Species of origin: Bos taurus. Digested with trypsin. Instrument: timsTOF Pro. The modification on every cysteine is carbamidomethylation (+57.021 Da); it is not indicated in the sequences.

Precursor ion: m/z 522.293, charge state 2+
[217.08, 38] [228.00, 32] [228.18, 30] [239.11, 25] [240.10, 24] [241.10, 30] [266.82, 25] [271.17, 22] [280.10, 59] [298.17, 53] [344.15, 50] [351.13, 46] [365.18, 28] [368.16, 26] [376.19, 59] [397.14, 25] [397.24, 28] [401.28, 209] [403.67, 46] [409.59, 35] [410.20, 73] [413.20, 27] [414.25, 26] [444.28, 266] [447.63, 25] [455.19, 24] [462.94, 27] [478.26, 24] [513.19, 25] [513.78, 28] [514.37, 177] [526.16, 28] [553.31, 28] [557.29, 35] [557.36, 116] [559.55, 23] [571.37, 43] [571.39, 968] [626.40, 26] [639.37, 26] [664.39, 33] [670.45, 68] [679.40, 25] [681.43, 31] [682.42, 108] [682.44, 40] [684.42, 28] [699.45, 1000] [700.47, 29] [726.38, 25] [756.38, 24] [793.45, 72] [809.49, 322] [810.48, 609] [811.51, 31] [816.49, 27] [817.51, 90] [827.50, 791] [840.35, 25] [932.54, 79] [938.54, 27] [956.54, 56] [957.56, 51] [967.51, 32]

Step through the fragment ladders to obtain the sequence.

Charge 2+ and m/z 522.293 put the neutral mass of the precursor at 1042.571 Da.

The y-ion series, read from the C-terminus, with a start of 19.018 (water plus a proton):
y ion 401.28: +382.26 = a gap, left open
y ion 514.37: +113.09 = L/I
y ion 571.39: +57.02 = G
y ion 699.45: +128.06 = Q
y ion 827.50: +128.05 = Q
y ion 956.54: +129.04 = E
Difference between MH+ and the last y ion: 87.04 = S

b ions read from the N-terminal end; the starting point is a proton (1.007):
b2 217.08: +216.07 = perhaps D + T, or E + S (order unknown)
b ion 756.38: +539.30 = a gap, left open
From the last b ion to the whole peptide (MH+ - H2O): 269.19 = perhaps L/I + R (order unknown)

The complement of y 401.28 lies 113.07 from b 756.38: L/I

Putting the steps together: SEQQGLL{269.19}. This is not a full sequence. Any L could be I.

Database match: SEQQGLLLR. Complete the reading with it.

269.19 Da is LR, whose residues add up to 269.185.
Its calculated mass is 1042.577 Da, and the precursor gives 1042.571.

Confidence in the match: confident, 99%
Explained peaks: 217.08 b2, 271.17 y2-NH3, 401.28 y3, 414.25 y7++, 455.19 b4-H2O, 513.19 b5-NH3, 513.78 precursor-NH3++, 514.37 y4, 571.39 y5, 682.42 y6-NH3, 699.45 y6, 756.38 b7, 810.48 y7-NH3, 827.50 y7, 938.54 y8-H2O, 956.54 y8